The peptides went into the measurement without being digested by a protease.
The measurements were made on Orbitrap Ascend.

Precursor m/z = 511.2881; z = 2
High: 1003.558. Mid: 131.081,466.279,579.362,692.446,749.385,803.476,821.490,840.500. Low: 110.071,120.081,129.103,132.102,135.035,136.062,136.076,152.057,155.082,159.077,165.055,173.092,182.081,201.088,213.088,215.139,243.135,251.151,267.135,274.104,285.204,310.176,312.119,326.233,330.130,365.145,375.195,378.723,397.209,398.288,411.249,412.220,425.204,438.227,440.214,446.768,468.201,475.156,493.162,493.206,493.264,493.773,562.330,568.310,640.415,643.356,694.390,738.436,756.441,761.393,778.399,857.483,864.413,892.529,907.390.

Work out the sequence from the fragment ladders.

For precursor m/z 511.2881 and charge 2+: neutral mass 1020.562 Da.

y series, reading in from the C-terminus, initial value water plus a proton (19.018):
y1 182.081: +163.063 = Y
y2 310.176: +128.095 = K
y3 466.279: +156.103 = R
y4 579.362: +113.083 = L/I
y5 692.446: +113.084 = L/I
y6 821.490: +129.044 = E
y7 892.529: +71.039 = A
Last y ion to MH+: 129.04 = E

b series, N-terminal residue first, counted from a proton (1.007):
b2 201.088: +200.081 = perhaps A + E, or C + P (order unknown)
b3 330.130: +129.042 = E
b? 840.500: +510.370 = an unresolved gap
What remains between the final b ion and the whole peptide (MH+, less water)? 163.06 = Y

Peptide matched to the spectrum: EAEIIRKY, computed mass 1020.560 Da. The steps do not tell L from I, so the letters chosen there are not shown by the ladders.

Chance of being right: 0.99
Explained peaks: {"y5": 692.446, "y6": 821.490, "y4": 579.362, "y6-H2O": 803.476, "b7": 840.500, "y3": 466.279, "imm(Y)": 136.076, "a2": 173.092, "y7 2+": 446.768, "y1": 182.081, "y6 2+": 411.249, "b2": 201.088, "y2": 310.176, "b4-H2O": 425.204, "internal IRK": 398.288, "b3-H2O": 312.119, "b3": 330.130, "b6-H2O": 694.390, "y7": 892.529, "y4-NH3": 562.330}